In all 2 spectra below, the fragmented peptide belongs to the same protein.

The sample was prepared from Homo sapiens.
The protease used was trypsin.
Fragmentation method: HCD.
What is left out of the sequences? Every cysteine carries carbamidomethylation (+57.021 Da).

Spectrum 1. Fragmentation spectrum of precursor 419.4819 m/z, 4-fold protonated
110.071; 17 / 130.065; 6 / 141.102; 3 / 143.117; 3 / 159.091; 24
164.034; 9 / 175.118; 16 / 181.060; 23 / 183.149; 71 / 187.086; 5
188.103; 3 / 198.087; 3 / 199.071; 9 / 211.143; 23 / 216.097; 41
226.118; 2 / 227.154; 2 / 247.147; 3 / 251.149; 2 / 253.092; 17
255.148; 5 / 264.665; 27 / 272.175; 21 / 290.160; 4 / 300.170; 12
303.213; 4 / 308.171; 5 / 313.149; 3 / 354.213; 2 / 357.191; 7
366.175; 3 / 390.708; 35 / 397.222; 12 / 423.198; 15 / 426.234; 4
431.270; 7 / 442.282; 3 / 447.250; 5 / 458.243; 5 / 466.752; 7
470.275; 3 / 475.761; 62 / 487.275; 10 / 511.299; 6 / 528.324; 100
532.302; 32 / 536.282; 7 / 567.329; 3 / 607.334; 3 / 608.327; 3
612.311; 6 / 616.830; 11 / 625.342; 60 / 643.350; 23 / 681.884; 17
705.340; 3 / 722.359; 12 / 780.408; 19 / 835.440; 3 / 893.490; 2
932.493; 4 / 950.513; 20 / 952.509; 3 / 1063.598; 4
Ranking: {"SQPIWIGLHDPQKR": "99%"}
Identified fragments: 528.324 = y4 | 183.149 = int PI-CO | 475.761 = y8++ | 625.342 = y10++ | 216.097 = b2 | 390.708 = y6++ | 532.302 = y9++ | 264.665 = y4++ | 159.091 = Imm-W | 211.143 = int PI | 643.350 = y5 | 272.175 = int IW-CO | 950.513 = y8 | 780.408 = y6 | 110.071 = Imm-H | 681.884 = y11++ | 253.092 = int HD | 175.118 = y1 | 423.198 = int GLHD | 300.170 = int IW | 397.222 = int PIW | 616.830 = y10-NH3++ | 487.275 = y12+++ | 199.071 = b2-NH3 | 357.191 = int WIG | 466.752 = y8-H2O++ | 431.270 = y3 | 612.311 = b5 | 511.299 = y4-NH3 | 447.250 = y7++ | 308.171 = int GLH | 426.234 = b4 | 303.213 = y2 | 1063.598 = y9 | 567.329 = int PIWIG | 198.087 = b2-H2O | 313.149 = b3 | 470.275 = int IWIG | 188.103 = a2 | 366.175 = int LHD | 251.149 = int LH | 354.213 = int PQK | 893.490 = y7 | 226.118 = int QP

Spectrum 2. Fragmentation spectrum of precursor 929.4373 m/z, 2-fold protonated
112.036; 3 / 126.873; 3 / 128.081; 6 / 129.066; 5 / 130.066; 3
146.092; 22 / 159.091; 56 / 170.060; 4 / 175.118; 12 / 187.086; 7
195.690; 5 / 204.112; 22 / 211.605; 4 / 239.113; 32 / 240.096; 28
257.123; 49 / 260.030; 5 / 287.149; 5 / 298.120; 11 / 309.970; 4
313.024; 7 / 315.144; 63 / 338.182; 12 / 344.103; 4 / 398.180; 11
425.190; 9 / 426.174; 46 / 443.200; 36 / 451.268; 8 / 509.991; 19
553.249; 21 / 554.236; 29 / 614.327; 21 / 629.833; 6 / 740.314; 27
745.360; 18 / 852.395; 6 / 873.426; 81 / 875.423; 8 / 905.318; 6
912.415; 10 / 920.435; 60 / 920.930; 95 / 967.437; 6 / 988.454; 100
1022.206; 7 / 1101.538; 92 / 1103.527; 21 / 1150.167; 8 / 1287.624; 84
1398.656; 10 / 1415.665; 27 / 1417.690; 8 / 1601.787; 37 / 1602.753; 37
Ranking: {"QQWQWIDGAMYLYR": "99%"}
Identified fragments: 988.454 = y8 | 920.930 = prec-NH3++ | 1101.538 = y9 | 1287.624 = y10 | 873.426 = y7 | 315.144 = int QW | 920.435 = prec-H2O++ | 159.091 = Imm-W | 257.123 = b2 | 426.174 = b3-NH3 | 443.200 = b3 | 239.113 = b2-H2O | 554.236 = b4-NH3 | 240.096 = b2-NH3 | 1415.665 = y11 | 740.314 = b5-NH3 | 553.249 = b4-H2O | 614.327 = y4 | 745.360 = y5 | 175.118 = y1 | 338.182 = y2 | 1398.656 = y11-NH3 | 425.190 = b3-H2O | 451.268 = y3 | 967.437 = b7-H2O | 129.066 = int GA | 287.149 = int QW-CO

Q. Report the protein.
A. Regenerating islet-derived protein 4 (REG4, Q9BYZ8).

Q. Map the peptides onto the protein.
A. SQPIWIGLHDPQKR (89-102), QQWQWIDGAMYLYR (103-116).

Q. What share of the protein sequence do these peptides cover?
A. The coverage comes to 28 of 158 residues, or 18%.